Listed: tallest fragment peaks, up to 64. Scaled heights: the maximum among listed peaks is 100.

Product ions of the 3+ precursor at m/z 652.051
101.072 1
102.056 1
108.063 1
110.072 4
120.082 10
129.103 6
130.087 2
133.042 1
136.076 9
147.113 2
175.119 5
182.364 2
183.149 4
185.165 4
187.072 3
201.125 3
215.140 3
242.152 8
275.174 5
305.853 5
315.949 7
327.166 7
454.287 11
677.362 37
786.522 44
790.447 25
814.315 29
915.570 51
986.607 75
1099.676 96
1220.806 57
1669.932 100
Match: GESVQGALILAELLSAVKR
P(correct): 90%
Other possibilities: none
PTMs: none; Molecular formula: C86H152N24O27; Matched intensity: 47%; Precursor neutral mass: 1953.131 Da
Peaks accounted for: 175.12 -> y1; 786.52 -> y7; 915.57 -> y8; 986.61 -> y9; 1099.68 -> y10; 187.07 -> b2; 201.13 -> int LS; 242.15 -> int GAL; 101.07 -> imm. Q; 102.06 -> imm. E

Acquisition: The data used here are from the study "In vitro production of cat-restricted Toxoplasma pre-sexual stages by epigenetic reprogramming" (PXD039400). Organisms in this study: Homo sapiens and Toxoplasma gondii RH. Sample details: strain: RH AP2XII-1 mAID / AP2XI-2 mAID; material: infected human foreskin fibroblast cells; genotype: AP2XII-1 and AP2XI-2 conditional double knockdown (auxin-inducible degron); treatment: indole-3-acetic acid (AP2 depletion); time: 48 h; medium: DMEM with 10% fetal bovine serum. The proteins underwent trypsin digestion. Instrument used: Q Exactive HF.